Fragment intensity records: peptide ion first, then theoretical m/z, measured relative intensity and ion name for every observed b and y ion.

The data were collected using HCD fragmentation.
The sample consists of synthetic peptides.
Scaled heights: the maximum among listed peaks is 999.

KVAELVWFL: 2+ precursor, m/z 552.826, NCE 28
132.102	280	y1+
279.170	569	y2+
299.208	10	b3+
320.705	10	b6++
413.745	80	b7++
428.250	40	b4+
465.250	80	y3+
487.279	20	b8++
541.334	130	b5+
640.403	649	b6+
826.482	999	b7+
973.551	350	b8+

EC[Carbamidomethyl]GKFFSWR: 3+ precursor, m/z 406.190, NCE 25
175.119	80	y1+
224.619	70	y3++
290.081	10	b2+
298.153	40	y4++
361.198	250	y2+
371.687	10	y5++
435.735	60	y6++
448.230	999	y3+
464.245	370	y7++
544.261	170	y8++
595.299	290	y4+
742.367	270	y5+

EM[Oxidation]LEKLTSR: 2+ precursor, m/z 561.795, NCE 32
175.119	160	y1+
262.151	150	y2+
277.085	420	b2+
302.692	70	y5++
363.199	559	y3+
367.214	80	y6++
390.169	110	b3+
423.756	310	y7++
476.283	919	y4+
497.273	310	y8++
519.212	50	b4+
604.378	999	y5+
733.420	839	y6+
760.391	30	b6+
846.504	999	y7+

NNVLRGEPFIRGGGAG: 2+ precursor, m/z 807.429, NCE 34
147.076	50	y2+
204.098	40	y3+
229.093	769	b2+
318.141	50	y5+
328.162	450	b3+
441.246	60	b4+
474.242	100	y6+
587.326	110	y7+
597.347	130	b5+
643.852	60	y13++
648.862	350	b11++
654.368	60	b6+
734.394	70	y8+
750.408	50	y15++
769.913	80	b15++
783.411	569	b7+
831.447	999	y9+
960.490	100	y10+
1017.511	629	y11+
1027.532	330	b9+
1140.616	190	b10+

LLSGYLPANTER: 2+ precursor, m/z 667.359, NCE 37
175.119	160	y1+
227.175	180	b2+
304.162	30	y2+
314.207	30	b3+
344.175	50	y6++
371.229	20	b4+
405.209	30	y3+
519.252	30	y4+
534.292	30	b5+
590.289	50	y5+
687.342	999	y6+
800.426	240	y7+
963.489	80	y8+
1020.511	140	y9+
1107.543	500	y10+
1220.627	30	y11+

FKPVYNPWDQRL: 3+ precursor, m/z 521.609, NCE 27
132.102	50	y1+
266.148	20	y4++
276.171	170	b2+
288.203	30	y2+
375.203	80	b6++
407.714	999	y6++
416.262	400	y3+
423.729	30	b7++
464.735	40	y7++
472.292	50	b4+
531.289	649	y4+
635.355	80	b5+
644.328	110	y10++
708.375	20	y11++
717.368	290	y5+
749.398	200	b6+
814.421	460	y6+
846.451	40	b7+
928.464	30	y7+
1091.527	30	y8+

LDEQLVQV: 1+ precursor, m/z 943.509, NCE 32
229.118	310	b2+
246.145	120	y2+
345.213	40	y3+
358.161	250	b3+
486.219	999	b4+
599.304	440	b5+
698.372	120	b6+
826.430	20	b7+

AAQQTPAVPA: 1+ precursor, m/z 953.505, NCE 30
143.081	50	b2+
187.108	699	y2+
271.140	280	b3+
286.176	160	y3+
399.199	290	b4+
454.266	470	y5+
500.246	999	b5+
555.314	90	y6+
668.336	320	b7+
767.405	490	b8+

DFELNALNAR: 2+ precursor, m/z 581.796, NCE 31
175.119	65	y1+
246.156	78	y2+
263.103	649	b2+
360.199	195	y3+
392.145	415	b3+
473.283	324	y4+
505.229	26	b4+
544.320	363	y5+
658.363	999	y6+
690.309	39	b6+
771.447	714	y7+
900.490	480	y8+

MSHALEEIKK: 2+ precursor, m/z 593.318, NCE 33
147.113	380	y1+
219.080	60	b2+
275.208	250	y2+
356.139	340	b3+
388.292	130	y3+
427.176	250	b4+
484.282	999	y8++
517.334	80	y4+
520.266	20	b9++
527.798	420	y9++
540.260	140	b5+
646.377	110	y5+
669.302	180	b6+
759.461	380	y6+
798.345	430	b7+
830.498	589	y7+
911.429	190	b8+
967.557	100	y8+
1039.524	50	b9+
1054.589	120	y9+

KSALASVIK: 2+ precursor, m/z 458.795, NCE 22
147.113	160	y1+
216.134	60	b2+
260.197	40	y2+
400.255	10	b4+
446.297	20	y4+
517.334	60	y5+
630.419	70	y6+
657.393	110	b7+
701.456	230	y7+
770.477	240	b8+
788.488	999	y8+

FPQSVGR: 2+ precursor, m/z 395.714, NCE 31
175.119	110	y1+
232.140	110	y2+
245.128	70	b2+
273.653	10	y5++
322.180	999	y6++
331.209	70	y3+
373.187	20	b3+
418.241	779	y4+
546.299	759	y5+
643.352	340	y6+

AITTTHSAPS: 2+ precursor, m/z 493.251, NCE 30
106.050	20	y1+
185.128	400	b2+
203.103	999	y2+
274.140	10	y3+
286.176	50	b3+
361.172	10	y4+
401.190	40	y8++
498.231	160	y5+
599.278	629	y6+
625.330	30	b6+
700.326	100	y7+
712.362	100	b7+
783.400	250	b8+
801.374	689	y8+

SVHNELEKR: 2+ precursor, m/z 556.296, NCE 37
175.119	370	y1+
187.108	30	b2+
303.214	430	y2+
324.167	240	b3+
394.717	20	y6++
432.257	60	y3+
438.210	50	b4+
463.246	999	y7++
512.780	30	y8++
545.341	190	y4+
567.252	60	b5+
674.383	270	y5+
680.336	20	b6+
788.426	959	y6+
809.379	30	b7+
925.485	330	y7+